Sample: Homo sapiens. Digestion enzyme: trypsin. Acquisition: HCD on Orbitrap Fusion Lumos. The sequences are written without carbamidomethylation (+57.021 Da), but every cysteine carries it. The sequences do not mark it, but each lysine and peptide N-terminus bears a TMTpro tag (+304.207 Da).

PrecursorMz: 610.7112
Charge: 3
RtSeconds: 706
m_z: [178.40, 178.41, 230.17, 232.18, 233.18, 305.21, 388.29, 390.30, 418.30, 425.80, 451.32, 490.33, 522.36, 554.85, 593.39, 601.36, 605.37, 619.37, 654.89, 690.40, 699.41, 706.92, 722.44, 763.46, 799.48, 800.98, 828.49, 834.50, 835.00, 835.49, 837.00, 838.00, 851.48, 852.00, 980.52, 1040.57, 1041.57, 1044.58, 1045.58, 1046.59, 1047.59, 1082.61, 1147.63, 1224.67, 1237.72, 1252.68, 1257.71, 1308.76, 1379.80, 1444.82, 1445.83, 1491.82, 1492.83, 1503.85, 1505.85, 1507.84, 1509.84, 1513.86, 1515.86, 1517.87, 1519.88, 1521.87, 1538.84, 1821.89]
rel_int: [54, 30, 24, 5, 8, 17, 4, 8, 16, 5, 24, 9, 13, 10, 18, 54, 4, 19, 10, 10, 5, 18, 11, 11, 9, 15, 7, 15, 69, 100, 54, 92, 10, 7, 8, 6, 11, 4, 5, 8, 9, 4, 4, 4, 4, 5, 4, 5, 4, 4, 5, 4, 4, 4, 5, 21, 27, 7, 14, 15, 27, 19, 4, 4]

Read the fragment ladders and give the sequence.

Charge 3+ and m/z 610.7112 put the neutral mass of the precursor at 1829.112 Da.

Take water plus a proton (19.018) as the start and read the y series from the C-terminus:
y1 451.32: +432.30 = K(+304.21)
y2 522.36: +71.04 = A
y3 593.39: +71.03 = A
y4 722.44: +129.05 = E
y5 851.48: +129.04 = E
y6 980.52: +129.04 = E
From the last y ion to the whole peptide (MH+): 849.60 = perhaps K(+304.21) + L/I, after taking off the terminal +304.21 (order unknown)

b ions, from the N-terminus, starting at a proton (1.007):
b1 418.30: +417.29 = L/I with the terminal +304.21
b(n) 1237.72: +819.42 = a gap (residues unknown)
b(n) 1308.76: +71.04 = A
b(n) 1379.80: +71.04 = A
What remains between the final b ion and the whole peptide (MH+, less water)? 432.31 = K(+304.21)

From b 418.30, y 980.52 and the neutral mass: 432.31 = K(+304.21)

The assignment is IKEEEAAK, and calculation gives its mass as 1829.108 Da. The steps do not tell L from I, so the letters chosen there are not shown by the ladders.

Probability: 0.99
Labelled peaks: 305.21 intact tag; 390.30 a1; 418.30 b1; 425.80 b2^2+; 451.32 y1; 490.33 b3^2+; 522.36 y2; 554.85 b4^2+; 593.39 y3; 619.37 b5^2+; 654.89 b6^2+; 690.40 b7^2+; 706.92 y7^2+; 722.44 y4; 851.48 y5; 980.52 y6; 1237.72 b5; 1308.76 b6; 1379.80 b7